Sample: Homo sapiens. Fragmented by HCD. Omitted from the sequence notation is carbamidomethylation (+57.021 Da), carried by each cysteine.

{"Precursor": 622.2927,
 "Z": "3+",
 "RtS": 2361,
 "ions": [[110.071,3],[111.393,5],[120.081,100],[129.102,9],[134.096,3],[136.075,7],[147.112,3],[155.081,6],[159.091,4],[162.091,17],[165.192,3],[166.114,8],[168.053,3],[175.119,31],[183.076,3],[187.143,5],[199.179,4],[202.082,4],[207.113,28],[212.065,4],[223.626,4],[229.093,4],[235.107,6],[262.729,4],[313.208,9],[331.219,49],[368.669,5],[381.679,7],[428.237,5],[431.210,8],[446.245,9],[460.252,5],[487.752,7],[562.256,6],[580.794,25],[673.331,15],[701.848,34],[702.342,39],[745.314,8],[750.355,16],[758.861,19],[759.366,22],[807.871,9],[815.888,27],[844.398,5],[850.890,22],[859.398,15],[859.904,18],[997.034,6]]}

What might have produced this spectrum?
FSNNGGQWLVSGGDDRR, 99%

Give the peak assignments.
| m/z | ion |
|---|---|
| 120.081 | imm. F |
| 331.219 | y(2) |
| 701.848 | y(13)²⁺ |
| 175.119 | y(1) |
| 207.113 | a(2) |
| 815.888 | y(15)²⁺ |
| 580.794 | y(10)²⁺ |
| 850.890 | y(16)-NH3²⁺ |
| 759.366 | y(14)²⁺ 13C |
| 758.861 | y(14)²⁺ |
| 859.904 | y(16)²⁺ 13C |
| 750.355 | y(14)-NH3²⁺ |
| 673.331 | y(12)²⁺ |
| 859.398 | y(16)²⁺ |
| 313.208 | y(2)-H2O |
| 446.245 | y(3) |
| 745.314 | y(7)-NH3 |
| 431.210 | y(8)²⁺ |
| 166.114 | y(2)²⁺ |
| 381.679 | y(7)²⁺ |
| 487.752 | y(9)²⁺ |
| 235.107 | b(2) |
| 844.398 | y(8)-NH3 |
| 428.237 | y(3)-H2O |
| 159.091 | imm. W |
| 223.626 | y(3)²⁺ |
| 229.093 | int NN |
| 202.082 | int SN |

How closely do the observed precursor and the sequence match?
By calculation the m/z is 622.2944, which means an error of -2.7 ppm.

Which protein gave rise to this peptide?
DDB1- and CUL4-associated factor 5 (DCAF5, Q96JK2), residues 61 to 77.